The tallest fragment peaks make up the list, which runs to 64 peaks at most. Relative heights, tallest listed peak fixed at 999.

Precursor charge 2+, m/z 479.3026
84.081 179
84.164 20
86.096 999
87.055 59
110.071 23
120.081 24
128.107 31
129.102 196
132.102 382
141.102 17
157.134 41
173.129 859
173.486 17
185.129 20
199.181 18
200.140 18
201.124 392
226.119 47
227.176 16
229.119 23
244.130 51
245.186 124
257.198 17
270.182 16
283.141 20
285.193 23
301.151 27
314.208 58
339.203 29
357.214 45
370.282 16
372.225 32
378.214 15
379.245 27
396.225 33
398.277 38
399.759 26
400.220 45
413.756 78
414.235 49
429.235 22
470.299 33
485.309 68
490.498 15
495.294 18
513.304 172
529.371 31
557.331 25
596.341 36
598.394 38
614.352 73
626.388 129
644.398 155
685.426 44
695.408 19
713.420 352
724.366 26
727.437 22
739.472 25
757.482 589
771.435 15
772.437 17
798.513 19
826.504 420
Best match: SLLDKGVII
Assignment confidence: 0.50
Next best: SLLDKGVIL (0.50)
The sequence fits with Ile and with Leu.
Observed mass: 956.591 Da
Peak annotations (best match):
84.081 179 Imm-K-NH3
84.164 20 none
86.096 999 Imm-L/I
87.055 59 none
110.071 23 none
120.081 24 none
128.107 31 none
129.102 196 none
132.102 382 y1
141.102 17 none
157.134 41 none
173.129 859 a2
173.486 17 none
185.129 20 none
199.181 18 none
200.140 18 none
201.124 392 b2
226.119 47 none
227.176 16 y2-H2O
229.119 23 LD internal
244.130 51 DK internal
245.186 124 y2
257.198 17 none
270.182 16 GVI internal
283.141 20 none
285.193 23 KGV internal
301.151 27 DKG internal
314.208 58 b3
339.203 29 none
357.214 45 b7++
370.282 16 none
372.225 32 none
378.214 15 none
379.245 27 y7++
396.225 33 none
398.277 38 KGVI internal
399.759 26 none
400.220 45 DKGV internal
413.756 78 b8++
414.235 49 LDKG internal
429.235 22 b4
470.299 33 precursor-H2O++
485.309 68 none
490.498 15 none
495.294 18 none
513.304 172 none
529.371 31 y5
557.331 25 b5
596.341 36 b6-H2O
598.394 38 none
614.352 73 b6
626.388 129 y6-H2O
644.398 155 y6
685.426 44 a7
695.408 19 b7-H2O
713.420 352 b7
724.366 26 none
727.437 22 none
739.472 25 y7-H2O
757.482 589 y7
771.435 15 none
772.437 17 none
798.513 19 a8
826.504 420 b8

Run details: Organism of origin: Homo sapiens. Conditions of this sample: run type: fraction series; strain: SK-N-MC expressing HLA-A*02:01; material: cells; health: Ewing sarcoma; treatment: interferon gamma; dose: 100 IU/mL; time: 24 h; extract: HLA class I peptides (bb7.2 immunoprecipitation); fraction: 6. Digestion: none; peptides measured without protease treatment. Acquisition details: instrument Orbitrap Fusion, fragmentation HCD.